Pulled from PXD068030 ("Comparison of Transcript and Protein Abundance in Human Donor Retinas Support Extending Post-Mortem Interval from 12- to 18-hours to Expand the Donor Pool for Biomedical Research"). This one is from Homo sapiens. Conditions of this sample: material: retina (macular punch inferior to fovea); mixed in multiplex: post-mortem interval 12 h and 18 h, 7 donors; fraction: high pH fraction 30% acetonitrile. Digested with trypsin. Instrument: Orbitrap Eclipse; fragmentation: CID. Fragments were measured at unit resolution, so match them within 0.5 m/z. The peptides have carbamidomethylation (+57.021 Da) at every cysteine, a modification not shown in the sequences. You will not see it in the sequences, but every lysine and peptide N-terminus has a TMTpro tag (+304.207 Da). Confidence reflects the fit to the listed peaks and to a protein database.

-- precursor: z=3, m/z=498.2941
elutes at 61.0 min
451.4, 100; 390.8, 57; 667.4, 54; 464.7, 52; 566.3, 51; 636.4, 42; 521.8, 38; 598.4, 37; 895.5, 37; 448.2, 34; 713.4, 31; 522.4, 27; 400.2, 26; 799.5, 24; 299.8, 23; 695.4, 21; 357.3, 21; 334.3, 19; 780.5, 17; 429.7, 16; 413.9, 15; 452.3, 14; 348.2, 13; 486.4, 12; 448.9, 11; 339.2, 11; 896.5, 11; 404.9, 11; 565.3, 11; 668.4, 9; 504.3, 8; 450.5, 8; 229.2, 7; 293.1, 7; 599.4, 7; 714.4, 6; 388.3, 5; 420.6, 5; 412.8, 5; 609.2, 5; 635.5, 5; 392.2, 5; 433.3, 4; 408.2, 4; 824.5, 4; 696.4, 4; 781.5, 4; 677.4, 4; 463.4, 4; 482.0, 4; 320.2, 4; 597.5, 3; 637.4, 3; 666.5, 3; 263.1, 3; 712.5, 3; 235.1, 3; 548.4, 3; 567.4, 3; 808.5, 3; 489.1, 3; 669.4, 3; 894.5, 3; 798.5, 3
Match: QAYLDFK
Reliability: 0.99
Alternatives: none
Mods: only the fixed ones; Formula: C58[13C]14H111N11[15N]4O18; Mass error: +1.5 ppm; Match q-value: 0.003; Source protein: DnaJ homolog subfamily C member 9 (DNAJC9, Q8WXX5); Position in protein: 132-138; Species: Homo sapiens; Measured neutral mass: 1491.860 Da; Order taken from the database: Q1-A2
Ions assigned: 451.4 [y1] | 390.8 [b4²⁺] | 667.4 [b3] | 521.8 [b6²⁺] | 598.4 [y2] | 895.5 [b5] | 448.2 [b5²⁺] | 713.4 [y3] | 299.8 [y2²⁺] | 695.4 [y3-H2O] | 357.3 [y3²⁺] | 334.3 [b3²⁺] | 780.5 [b4] | 413.9 [y4²⁺] | 452.3 [y1 13C] | 486.4 [y5-H2O²⁺ or b2-H2O] | 896.5 [b5 13C] | 404.9 [y4-H2O²⁺] | 668.4 [b3 13C] | 504.3 [b2] | 599.4 [y2 13C] | 714.4 [y3 13C] | 781.5 [b4 13C] | 808.5 [y4-H2O]